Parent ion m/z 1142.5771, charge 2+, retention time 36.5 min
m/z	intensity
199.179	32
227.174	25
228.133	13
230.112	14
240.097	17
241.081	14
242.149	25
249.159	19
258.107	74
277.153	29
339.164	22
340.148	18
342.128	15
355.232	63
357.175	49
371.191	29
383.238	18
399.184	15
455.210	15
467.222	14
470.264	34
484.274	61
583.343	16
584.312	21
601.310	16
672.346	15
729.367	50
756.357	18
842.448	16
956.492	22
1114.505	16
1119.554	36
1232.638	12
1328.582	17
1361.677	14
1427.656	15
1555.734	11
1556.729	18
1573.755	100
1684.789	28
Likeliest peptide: IIQEVQPDEIYNLGAMSHVK
Est. probability: 99%
Modifications: none
Elemental formula: C101H162N26O32S
Monoisotopic mass: 2283.1569 Da
Precursor mass error: -7.6 ppm
Protein's organism: Flavobacterium johnsoniae
Neutral mass: 2283.140 Da
Stretches of unproven order: P7-D8, M16-S17, H18-K20
Fragment annotation:
a2+: 199.179
b2+: 227.174
int(VQ): 228.133
int(QE-CO): 230.112
int(QE-H2O): 240.097
int(IQ): 242.149
int(IY-CO): 249.159
int(QE): 258.107
int(IY): 277.153
int(QEV-H2O): 339.164
int(PDE): 342.128
b3+: 355.232
int(QEV): 357.175
int(IQE): 371.191
y3+: 383.238
int(PDEI): 455.210
b4+: 484.274
b5+: 583.343
y5+: 601.310
y6+: 672.346
y7+: 729.367
y8+: 842.448
y9+: 956.492
y10+: 1119.554
y11+: 1232.638
y12+: 1361.677
y14-NH3+: 1556.729
y14+: 1573.755
y15-NH3+: 1684.789

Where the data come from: Sample organism: Flavobacterium johnsoniae UW101. Recorded for this sample: strain: UW101; material: soluble fraction; extract: SDS-PAGE gel bands, trypsin digest. Proteolytic enzyme: trypsin. Source instrument: Orbitrap Fusion Lumos.